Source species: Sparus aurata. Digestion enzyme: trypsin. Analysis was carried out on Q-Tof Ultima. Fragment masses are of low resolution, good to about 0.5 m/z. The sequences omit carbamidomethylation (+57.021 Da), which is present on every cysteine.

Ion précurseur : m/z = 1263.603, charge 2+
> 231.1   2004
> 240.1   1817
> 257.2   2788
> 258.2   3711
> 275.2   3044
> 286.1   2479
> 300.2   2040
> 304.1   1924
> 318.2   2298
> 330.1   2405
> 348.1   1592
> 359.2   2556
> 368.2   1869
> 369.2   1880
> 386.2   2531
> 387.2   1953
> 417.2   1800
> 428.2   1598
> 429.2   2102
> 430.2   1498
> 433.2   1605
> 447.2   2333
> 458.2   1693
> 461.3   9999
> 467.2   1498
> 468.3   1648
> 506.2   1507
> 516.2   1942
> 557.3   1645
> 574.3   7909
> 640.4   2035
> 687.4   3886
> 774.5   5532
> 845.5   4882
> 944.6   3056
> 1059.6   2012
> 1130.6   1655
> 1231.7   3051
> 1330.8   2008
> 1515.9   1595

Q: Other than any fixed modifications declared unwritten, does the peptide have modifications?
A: None.

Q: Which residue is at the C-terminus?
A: The residue is lysine (K).

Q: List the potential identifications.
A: MSESFTEQAGQVTADVASLLGEQK
Assignment confidence: almost certain

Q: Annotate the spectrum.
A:
- 257.2: y2-H2O
- 258.2: y2-NH3
- 275.2: y2
- 330.1: b3-H2O
- 348.1: b3
- 386.2: y3-H2O
- 417.2: b4-H2O
- 461.3: y4
- 557.3: y5-NH3
- 574.3: y5
- 687.4: y6
- 774.5: y7
- 845.5: y8
- 944.6: y9
- 1059.6: y10
- 1130.6: y11
- 1231.7: y12
- 1330.8: y13
- 1515.9: y15

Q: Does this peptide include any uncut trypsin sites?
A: Missed sites: 0.

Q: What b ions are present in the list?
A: b3.